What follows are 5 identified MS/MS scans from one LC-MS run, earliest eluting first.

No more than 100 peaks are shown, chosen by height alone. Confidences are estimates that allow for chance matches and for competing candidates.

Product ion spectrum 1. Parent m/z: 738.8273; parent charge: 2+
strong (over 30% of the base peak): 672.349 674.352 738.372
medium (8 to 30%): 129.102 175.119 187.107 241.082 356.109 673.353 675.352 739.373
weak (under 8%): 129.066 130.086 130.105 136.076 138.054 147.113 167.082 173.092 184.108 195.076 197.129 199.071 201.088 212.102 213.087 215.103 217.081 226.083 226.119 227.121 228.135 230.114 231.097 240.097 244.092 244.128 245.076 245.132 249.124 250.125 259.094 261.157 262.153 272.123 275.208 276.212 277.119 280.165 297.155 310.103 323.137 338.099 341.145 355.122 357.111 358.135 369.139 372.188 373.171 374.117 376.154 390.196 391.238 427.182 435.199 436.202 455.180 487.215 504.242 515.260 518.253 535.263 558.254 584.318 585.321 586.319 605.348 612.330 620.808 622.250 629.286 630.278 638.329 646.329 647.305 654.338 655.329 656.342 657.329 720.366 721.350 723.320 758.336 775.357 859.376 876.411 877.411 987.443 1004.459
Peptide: EEDVQTQE(me)NENK (probable, 90%)
Bonds covered: 10 of 11; From protein: Flagellar protein FlbB (TDE_1334, Q73N22); Protein's organism: Treponema denticola; Observed mass: 1475.640 Da; Stretches of unproven order: none
Matched peaks:
- 129.102: y1-H2O+
- 356.109: b3-H2O+
- 241.082: b2-H2O+
- 261.157: y2+
- 876.411: y7+
- 147.113: y1+
- 244.128: y2-NH3+
- 231.097: a2+
- 374.117: b3+
- 130.086: y1-NH3+
- 504.242: y4+
- 647.305: y5+
- 987.443: y8-NH3+
- 130.105: y1-H2O+ M+1
- 373.171: y3-NH3+
- 1004.459: y8+
- 372.188: y3-H2O+
- 487.215: y4-NH3+
- 455.180: b4-H2O+
- 259.094: b2+
- 758.336: y6-NH3+
- 775.357: y6+
- 245.132: y2-NH3+ M+1
- 390.196: y3+
- 877.411: y7+ M+1
- 357.111: b3-H2O+ M+1
- 630.278: y5-NH3+
- 859.376: y7-NH3+
- 629.286: y5-H2O+
- 358.135: int(NEN)

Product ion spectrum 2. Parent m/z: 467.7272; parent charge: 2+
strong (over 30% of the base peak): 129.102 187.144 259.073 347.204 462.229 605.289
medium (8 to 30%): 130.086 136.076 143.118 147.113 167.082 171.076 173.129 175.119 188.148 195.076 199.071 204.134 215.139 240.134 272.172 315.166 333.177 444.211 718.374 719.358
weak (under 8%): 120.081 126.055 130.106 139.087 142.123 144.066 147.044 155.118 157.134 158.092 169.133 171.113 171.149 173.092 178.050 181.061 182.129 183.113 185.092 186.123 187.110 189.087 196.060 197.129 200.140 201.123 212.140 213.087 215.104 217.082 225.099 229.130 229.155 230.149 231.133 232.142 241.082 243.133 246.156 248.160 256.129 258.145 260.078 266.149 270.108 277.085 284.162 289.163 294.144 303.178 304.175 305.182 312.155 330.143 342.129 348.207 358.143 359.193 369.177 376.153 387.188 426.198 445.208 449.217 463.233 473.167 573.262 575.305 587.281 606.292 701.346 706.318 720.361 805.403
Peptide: ESIE(me)DTAR (probable, 90%)
Bonds covered: 7 of 7; From protein: Ornithine carbamoyltransferase, catabolic (arcB, Q73P70); Protein's organism: Treponema denticola; Observed mass: 933.440 Da; Stretches of unproven order: none
Matched peaks:
- 605.289: y5+
- 347.204: y3+
- 462.229: y4+
- 175.119: y1+
- 199.071: b2-H2O+
- 718.374: y6+
- 158.092: y1-NH3+
- 189.087: a2+
- 294.144: y5-H2O++
- 606.292: y5+ M+1
- 246.156: y2+
- 217.082: b2+
- 312.155: b3-H2O+
- 587.281: y5-H2O+
- 229.130: y2-NH3+
- 463.233: y4+ M+1
- 805.403: y7+
- 445.208: y4-NH3+
- 348.207: y3+ M+1
- 701.346: y6-NH3+

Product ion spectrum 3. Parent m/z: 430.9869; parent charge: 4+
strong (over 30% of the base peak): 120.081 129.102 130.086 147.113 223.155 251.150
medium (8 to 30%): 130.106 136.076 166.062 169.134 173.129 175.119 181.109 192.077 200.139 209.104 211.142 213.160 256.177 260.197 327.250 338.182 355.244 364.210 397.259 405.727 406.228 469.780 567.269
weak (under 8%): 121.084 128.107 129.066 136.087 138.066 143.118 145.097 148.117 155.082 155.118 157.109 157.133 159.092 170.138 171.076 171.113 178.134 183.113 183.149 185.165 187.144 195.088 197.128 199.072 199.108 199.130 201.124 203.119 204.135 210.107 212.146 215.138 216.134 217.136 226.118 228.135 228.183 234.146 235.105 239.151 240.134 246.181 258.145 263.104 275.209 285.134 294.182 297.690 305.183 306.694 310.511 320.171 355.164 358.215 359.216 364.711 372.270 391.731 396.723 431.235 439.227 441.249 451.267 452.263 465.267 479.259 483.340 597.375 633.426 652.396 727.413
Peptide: RVVKEDM(ox)FTSIHIK picked at isotope +2 (secure, 99%)
Bonds covered: 9 of 13; From protein: DNA-directed RNA polymerase subunit beta (rpoB, Q73JJ7); Protein's organism: Treponema denticola; Observed mass: 1719.918 Da (M+2 peak); Stretches of unproven order: R1-V2, M7-T9, S10-I11
Matched peaks:
- 129.102: y1-H2O+
- 120.081: b2-NH3++
- 147.113: y1+
- 130.086: y1-NH3+
- 355.244: b3+
- 338.182: int(SIH)
- 327.250: a3+
- 397.259: y3+
- 256.177: b2+
- 260.197: y2+
- 364.210: b6++
- 130.106: y1-H2O+ M+1
- 320.171: int(SIH-H2O)
- 228.183: a2+
- 597.375: y5+
- 199.130: y3++
- 297.690: b5-H2O++
- 483.340: b4+
- 364.711: b6++ M+1
- 239.151: b2-NH3+
- 306.694: b5++
- 727.413: b6+
- 148.117: y1+ M+1
- 439.227: int(TSIH)
- 451.267: int(SIHI)

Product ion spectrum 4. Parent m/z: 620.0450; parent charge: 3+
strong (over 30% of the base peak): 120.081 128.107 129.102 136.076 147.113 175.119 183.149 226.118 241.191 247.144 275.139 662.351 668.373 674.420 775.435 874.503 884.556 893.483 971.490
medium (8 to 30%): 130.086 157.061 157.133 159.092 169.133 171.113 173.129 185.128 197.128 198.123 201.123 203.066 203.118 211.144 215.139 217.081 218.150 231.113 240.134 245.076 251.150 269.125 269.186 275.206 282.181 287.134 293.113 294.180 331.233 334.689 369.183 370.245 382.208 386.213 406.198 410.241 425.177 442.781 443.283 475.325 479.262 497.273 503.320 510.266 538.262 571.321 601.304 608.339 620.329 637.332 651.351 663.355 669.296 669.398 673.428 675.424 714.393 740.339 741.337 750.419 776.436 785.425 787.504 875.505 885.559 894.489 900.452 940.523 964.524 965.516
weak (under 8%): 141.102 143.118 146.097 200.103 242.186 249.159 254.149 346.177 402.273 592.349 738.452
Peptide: KQIYELVVPIAQSLKK picked at isotope +1 (secure, 99%)
Bonds covered: 10 of 15; From protein: Oligoendopeptidase F, putative (TDE_2738, Q73J38); Protein's organism: Treponema denticola; Observed mass: 1857.113 Da (M+1 peak); Stretches of unproven order: K1-I3, Y4-E5, A11-Q12, S13-L14
Matched peaks:
- 129.102: y1-H2O+
- 884.556: y8+
- 120.081: b2-H2O++
- 136.076: immonium Y
- 775.435: b6+
- 674.420: y6+
- 147.113: y1+
- 662.351: b5+
- 874.503: b7+
- 885.559: y8+ M+1
- 130.086: y1-NH3+
- 442.781: y8++
- 776.436: b6+ M+1
- 406.198: int(IYE)
- 282.181: int(PIA)
- 787.504: y7+
- 675.424: y6+ M+1
- 410.241: int(PIAQ)
- 875.505: b7+ M+1
- 275.206: y2+
- 663.355: b5+ M+1
- 497.273: int(PIAQS)
- 475.325: y4+
- 287.134: int(AQS)
- 240.134: b2-NH3+
- 370.245: b3+
- 443.283: y8++ M+1
- 269.125: int(AQS-H2O)

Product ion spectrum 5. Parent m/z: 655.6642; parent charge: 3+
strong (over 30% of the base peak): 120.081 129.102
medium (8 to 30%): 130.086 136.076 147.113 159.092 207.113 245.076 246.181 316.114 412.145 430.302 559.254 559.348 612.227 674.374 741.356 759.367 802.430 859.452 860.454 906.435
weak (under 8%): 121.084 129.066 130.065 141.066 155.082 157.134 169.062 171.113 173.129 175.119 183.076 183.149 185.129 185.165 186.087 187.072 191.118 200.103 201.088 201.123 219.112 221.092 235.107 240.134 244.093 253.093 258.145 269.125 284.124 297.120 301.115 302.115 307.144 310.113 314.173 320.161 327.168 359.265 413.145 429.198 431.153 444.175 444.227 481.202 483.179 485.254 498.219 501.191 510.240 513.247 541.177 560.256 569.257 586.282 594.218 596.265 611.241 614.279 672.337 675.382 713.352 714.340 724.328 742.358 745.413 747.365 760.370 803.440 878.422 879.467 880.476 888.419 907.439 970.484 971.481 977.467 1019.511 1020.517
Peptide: KEWDLSFAQGGADEALVK picked at isotope +1 (secure, 99%)
Bonds covered: 16 of 17; From protein: Transketolase (tkt, Q73N48); Protein's organism: Treponema denticola; Observed mass: 1963.971 Da (M+1 peak); Stretches of unproven order: K1-E2
Matched peaks:
- 120.081: immonium F
- 129.102: y1-H2O+
- 859.452: y9+
- 147.113: y1+
- 316.114: int(ADE)
- 759.367: b6+
- 130.086: y1-NH3+
- 246.181: y2+
- 741.356: b6-H2O+
- 906.435: b7+
- 674.374: y6+
- 430.302: y4+
- 245.076: int(DE)
- 860.454: y9+ M+1
- 159.092: immonium W
- 207.113: int(SF-CO)
- 559.254: b4+
- 559.348: y5+
- 802.430: y8+
- 121.084: immonium F M+1
- 200.103: int(AQ)
- 359.265: y3+
- 970.484: y10-NH3+
- 173.129: int(LS-CO)
- 240.134: b2-H2O+
- 201.123: int(LS)
- 742.358: b6-H2O+ M+1
- 186.087: int(QG)
- 258.145: b2+
- 672.337: b5+
- 485.254: y10-H2O++
- 760.370: b6+ M+1
- 235.107: int(SF)
- 301.115: int(GGAD)
- 191.118: int(FA-CO)
- 444.227: b3+
- 302.115: int(WD)
- 314.173: int(EAL)
- 907.439: b7+ M+1
- 157.134: int(AL-CO)
- 429.198: int(DEAL)
- 185.129: int(AL)
- 977.467: b8+
- 201.088: int(EA)
- 888.419: b7-H2O+
- 745.413: y7+
- 183.076: int(EA-H2O)
- 413.145: int(EWD-H2O)
- 244.093: int(GAD)
- 219.112: int(FA)
- 187.072: int(AD)
- 971.481: y10-NH3+ M+1
- 129.066: int(GA)
- 431.153: int(EWD)
- 560.256: b4+ M+1
- 675.382: y6+ M+1
- 803.440: y8+ M+1

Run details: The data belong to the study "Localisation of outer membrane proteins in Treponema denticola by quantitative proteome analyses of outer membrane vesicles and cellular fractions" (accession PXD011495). Sample origin: Treponema denticola ATCC 35405. Experimental condition: strain: ATCC 35405. Protein cleavage by trypsin. The experiment used Q Exactive as its mass spectrometer.